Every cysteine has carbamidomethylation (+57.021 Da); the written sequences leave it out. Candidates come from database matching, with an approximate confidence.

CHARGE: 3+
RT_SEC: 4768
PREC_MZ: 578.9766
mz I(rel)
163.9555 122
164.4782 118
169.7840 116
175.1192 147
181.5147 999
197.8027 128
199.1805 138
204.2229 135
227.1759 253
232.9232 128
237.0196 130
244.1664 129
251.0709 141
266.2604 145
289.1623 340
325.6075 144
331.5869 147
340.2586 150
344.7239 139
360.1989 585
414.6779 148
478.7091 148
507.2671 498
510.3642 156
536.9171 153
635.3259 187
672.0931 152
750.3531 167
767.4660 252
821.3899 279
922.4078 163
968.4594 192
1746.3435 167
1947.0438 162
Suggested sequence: LLLVAQEFADQFAGGR (confidence 99%)
Calculated monoisotopic mass: 1733.9101 Da; Mass error: -1.2 ppm; Explained intensity: 47%; Bond coverage: 11 of 15; Protein's organism: Chlamydomonas reinhardtii; Order not fixed by the main ion series: V4-A5, Q6-E7
What each peak is: 175.1192 -> y1; 199.1805 -> a2; 227.1759 -> b2; 289.1623 -> y3; 340.2586 -> b3; 360.1989 -> y4; 507.2671 -> y5; 510.3642 -> b5; 635.3259 -> y6; 750.3531 -> y7; 767.4660 -> b7; 821.3899 -> y8; 968.4594 -> y9

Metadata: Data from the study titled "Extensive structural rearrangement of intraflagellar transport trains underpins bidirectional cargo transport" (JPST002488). The biological source of the sample is Chlamydomonas reinhardtii. Sample conditions: strain: CC-4422 (dhc1b-3, mt+); genotype: dhc1b-3 temperature-sensitive dynein-2 heavy chain mutant; material: cilia; treatment: 34 °C for 10 hours, in situ DSSO cross-linking; medium: Tris-acetate-phosphate (TAP); extract: DSSO cross-linked peptides, size exclusion chromatography fraction; fraction: SEC C4. The proteins underwent trypsin digestion. The peptides were measured on Orbitrap Eclipse.